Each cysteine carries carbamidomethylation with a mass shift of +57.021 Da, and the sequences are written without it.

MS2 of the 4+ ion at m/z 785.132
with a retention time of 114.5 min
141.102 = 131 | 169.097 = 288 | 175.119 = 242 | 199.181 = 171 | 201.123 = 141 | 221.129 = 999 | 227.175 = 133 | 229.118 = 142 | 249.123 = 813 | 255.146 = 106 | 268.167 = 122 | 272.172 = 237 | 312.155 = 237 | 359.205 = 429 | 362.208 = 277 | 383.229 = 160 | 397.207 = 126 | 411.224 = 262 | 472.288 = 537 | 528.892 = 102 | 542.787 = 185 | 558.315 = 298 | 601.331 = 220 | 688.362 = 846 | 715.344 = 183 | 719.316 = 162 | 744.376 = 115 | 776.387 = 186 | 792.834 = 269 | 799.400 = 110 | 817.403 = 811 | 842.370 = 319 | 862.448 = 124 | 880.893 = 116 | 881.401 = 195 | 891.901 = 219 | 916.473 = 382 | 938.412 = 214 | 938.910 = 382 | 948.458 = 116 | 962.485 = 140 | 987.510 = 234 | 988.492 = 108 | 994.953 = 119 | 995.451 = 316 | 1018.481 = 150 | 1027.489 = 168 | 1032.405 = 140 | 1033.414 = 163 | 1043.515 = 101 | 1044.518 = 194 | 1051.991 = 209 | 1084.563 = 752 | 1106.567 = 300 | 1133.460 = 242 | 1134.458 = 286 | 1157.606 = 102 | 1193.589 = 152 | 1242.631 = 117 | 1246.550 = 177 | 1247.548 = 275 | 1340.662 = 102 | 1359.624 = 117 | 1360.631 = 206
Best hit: IKHPTYCYEMNM[+15.9949]VVLSAPAVESELSPR [very likely]; or IKHPTYCYEM[+15.9949]NMVVLSAPAVESELSPR [long shot]
Modifications: oxidation on M12; Molecular formula: C137H217N35O43S3; Calculated monoisotopic mass: 3136.5032 Da; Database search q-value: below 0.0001; Source protein: Murinoglobulin-1 (Mug1, Q03626); Protein positions: 683-709; Neutral mass: 3136.499 Da
Labelled peaks (first sequence): 141.102 [internal-AP-28] | 169.097 [internal-AP] | 175.119 [y1] | 201.123 [internal-LS] | 229.118 [internal-VE] | 255.146 [y2-17] | 268.167 [internal-PAV] | 272.172 [y2] | 359.205 [y3] | 397.207 [internal-PAVE] | 472.288 [y4] | 528.892 [b12^3] | 542.787 [y10^2] | 601.331 [y5] | 688.362 [y6] | 719.316 [b11^2] | 792.834 [b12^2] | 799.400 [y7-18] | 817.403 [y7] | 842.370 [b13^2] | 891.901 [b14^2] | 916.473 [y8] | 987.510 [y9] | 1018.481 [b17-18^2] | 1027.489 [b17^2] | 1084.563 [y10] | 1242.631 [y12]

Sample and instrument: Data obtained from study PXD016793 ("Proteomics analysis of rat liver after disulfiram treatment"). Biological source: Rattus norvegicus. Sample details: strain: Sprague-Dawley; material: liver; treatment: disulfiram; dose: 100 mg/kg body weight; medium: standard diet; time: 12 weeks. Peptides were produced with trypsin as the protease. MS/MS on Q Exactive, fragmentation by HCD.